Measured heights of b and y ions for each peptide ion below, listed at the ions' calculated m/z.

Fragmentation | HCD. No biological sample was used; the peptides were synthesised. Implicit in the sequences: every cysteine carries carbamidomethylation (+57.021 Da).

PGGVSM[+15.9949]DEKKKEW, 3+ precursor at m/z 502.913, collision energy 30
[155.081,10] b2; [205.097,12] y1; [212.103,6] b3; [311.171,7] b4; [334.140,3] y2
[359.716,5] y5(2+); [398.203,3] b5; [424.237,11] y6(2+); [459.205,1] b9(2+); [462.235,6] y3
[481.751,3] y7(2+); [523.253,2] b10(2+); [587.300,6] b11(2+); [590.330,7] y4; [598.784,15] y9(2+)
[648.319,5] y10(2+); [651.822,11] b12(2+); [660.266,10] b7; [676.829,23] y11(2+); [705.340,100] y12(2+)
[718.425,7] y5; [847.467,2] y6; [962.494,3] y7; [1045.498,2] b10

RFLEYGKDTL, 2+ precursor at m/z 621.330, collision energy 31
[132.102,10] y1; [233.150,17] y2; [304.177,8] b2; [417.261,9] b3; [505.259,100] b8(2+)
[533.293,13] y5; [546.303,53] b4; [555.783,61] b9(2+); [709.367,31] b5; [766.388,69] b6
[894.483,41] b7; [1009.510,37] b8

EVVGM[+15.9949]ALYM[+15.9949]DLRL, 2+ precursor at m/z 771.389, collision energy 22
[229.118,34] b2; [288.203,36] y2; [328.187,21] b3; [401.287,16] y3; [532.244,23] b5
[579.288,19] y9(2+); [603.281,16] b6; [607.799,40] y10(2+); [657.333,100] y11(2+); [663.349,27] y5
[705.841,34] b12(2+); [716.365,17] b7; [826.413,89] y6; [939.497,35] y7; [1010.534,55] y8
[1214.591,56] y10

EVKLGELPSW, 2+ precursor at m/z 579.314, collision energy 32
[205.097,53] y1; [229.118,4] b2; [292.129,55] y2; [357.213,4] b3; [389.182,100] y3
[470.297,9] b4; [502.266,9] y4; [527.319,3] b5; [656.361,8] b6; [769.445,16] b7
[929.509,10] y8; [953.530,6] b9

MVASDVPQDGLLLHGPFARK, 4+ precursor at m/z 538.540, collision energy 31
[147.113,13] y1; [231.116,28] b2; [302.153,6] b3; [338.200,3] y6(2+); [389.185,2] b4
[406.730,15] y7(2+); [463.272,5] y8(2+); [504.212,38] b5; [516.960,100] y14(3+); [519.814,10] y9(2+)
[576.356,2] y10(2+); [603.281,18] b6; [604.867,27] y11(2+); [618.372,11] y5; [662.380,70] y12(2+)
[675.394,32] y6; [700.333,2] b7; [726.410,27] y13(2+); [774.936,75] y14(2+); [812.453,19] y7
[881.984,3] y16(2+); [925.537,8] y8